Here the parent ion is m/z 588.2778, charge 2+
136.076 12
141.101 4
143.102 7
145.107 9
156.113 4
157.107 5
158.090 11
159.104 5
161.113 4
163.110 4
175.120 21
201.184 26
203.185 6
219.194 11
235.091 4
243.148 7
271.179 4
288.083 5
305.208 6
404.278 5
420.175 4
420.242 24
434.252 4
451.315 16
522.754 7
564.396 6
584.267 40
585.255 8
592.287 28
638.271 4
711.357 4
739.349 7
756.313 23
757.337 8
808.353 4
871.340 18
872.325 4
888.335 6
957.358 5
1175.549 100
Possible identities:
#1 (itraq8)-DGDFC(mmts)IR: fairly confident, 90%
Modified residues: an iTRAQ 8-plex tag on the N-terminus and methylthio (MMTS) blocking on C5
Elemental formula: C42[13C]7H78N13[15N]O15S2
Error: -0.6 ppm
Intensity explained: 57%
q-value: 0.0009
Protein's organism: Homo sapiens
Neutral mass: 1174.541 Da
Order not shown by the fragments: G2-D3, C5-I6
Marked peaks: 1175.549 -> parent | 584.267 -> y4 | 592.287 -> b3 | 420.242 -> b1 | 756.313 -> y6 | 175.120 -> y1 | 158.090 -> y1-NH3 | 739.349 -> b4 | 157.107 -> y1-H2O | 271.179 -> y2-NH3 | 711.357 -> a4 | 420.175 -> y3-NH3

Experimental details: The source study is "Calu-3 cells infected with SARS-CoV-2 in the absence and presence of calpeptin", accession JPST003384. Sample: Homo sapiens. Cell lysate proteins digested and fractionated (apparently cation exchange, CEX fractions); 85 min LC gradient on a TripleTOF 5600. Experimental condition: strain: Calu-3; material: cells. Protease used: trypsin. Instrument | TripleTOF 5600.